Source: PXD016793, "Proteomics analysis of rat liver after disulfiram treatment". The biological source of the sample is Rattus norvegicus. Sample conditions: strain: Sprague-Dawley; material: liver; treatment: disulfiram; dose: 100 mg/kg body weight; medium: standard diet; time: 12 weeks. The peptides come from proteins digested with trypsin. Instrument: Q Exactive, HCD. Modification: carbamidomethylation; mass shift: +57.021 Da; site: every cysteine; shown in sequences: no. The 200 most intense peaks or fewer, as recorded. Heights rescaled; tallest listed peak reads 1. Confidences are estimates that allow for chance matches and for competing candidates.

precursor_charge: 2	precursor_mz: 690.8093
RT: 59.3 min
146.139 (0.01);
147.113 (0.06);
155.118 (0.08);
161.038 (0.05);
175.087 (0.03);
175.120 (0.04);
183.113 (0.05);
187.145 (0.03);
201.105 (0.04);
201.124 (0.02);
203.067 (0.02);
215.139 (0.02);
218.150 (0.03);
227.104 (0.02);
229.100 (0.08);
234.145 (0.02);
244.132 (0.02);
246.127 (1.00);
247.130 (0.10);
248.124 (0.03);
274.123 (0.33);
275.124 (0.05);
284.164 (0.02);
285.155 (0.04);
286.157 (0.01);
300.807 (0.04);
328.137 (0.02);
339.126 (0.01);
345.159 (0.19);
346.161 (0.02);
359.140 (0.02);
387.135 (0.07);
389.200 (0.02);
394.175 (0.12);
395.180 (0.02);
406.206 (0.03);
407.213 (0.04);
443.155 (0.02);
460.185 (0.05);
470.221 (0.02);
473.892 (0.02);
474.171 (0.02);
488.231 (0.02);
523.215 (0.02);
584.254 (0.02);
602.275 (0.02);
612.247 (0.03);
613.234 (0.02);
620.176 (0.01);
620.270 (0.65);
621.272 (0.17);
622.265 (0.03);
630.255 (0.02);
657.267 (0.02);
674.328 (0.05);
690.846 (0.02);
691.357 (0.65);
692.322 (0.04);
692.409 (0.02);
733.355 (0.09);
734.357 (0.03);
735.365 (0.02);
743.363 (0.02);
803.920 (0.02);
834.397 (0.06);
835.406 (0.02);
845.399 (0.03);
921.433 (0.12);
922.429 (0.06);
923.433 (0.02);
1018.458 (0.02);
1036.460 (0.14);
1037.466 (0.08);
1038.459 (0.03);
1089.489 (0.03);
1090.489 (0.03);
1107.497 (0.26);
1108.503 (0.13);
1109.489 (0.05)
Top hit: CLADSTLPECSK (0.99)
Error: -1.5 ppm
Bond coverage: 10 of 11
Organism: Rattus norvegicus
Observed mass: 1379.604 Da
Order not fixed by the main ion series: C1-L2
Ion assignments:
147.113: y1
187.145: int(TL-CO)
203.067: int(DS)
215.139: int(TL)
227.104: int(PE)
234.145: y2
246.127: a2
247.130: a2 isotope
274.123: b2
275.124: b2 isotope
345.159: b3
346.161: b3 isotope
387.135: int(PEC)
394.175: y3
395.180: y3 isotope
460.185: b4
523.215: y4
602.275: y11-NH3++
620.270: y5
621.272: y5 isotope
630.255: b6-H2O
733.355: y6
734.357: y6 isotope
735.365: y6 2nd isotope
834.397: y7
835.406: y7 isotope
921.433: y8
922.429: y8 isotope
923.433: y8 2nd isotope
1018.458: y9-H2O
1036.460: y9
1037.466: y9 isotope
1089.489: y10-H2O
1090.489: y10-H2O isotope
1107.497: y10
1108.503: y10 isotope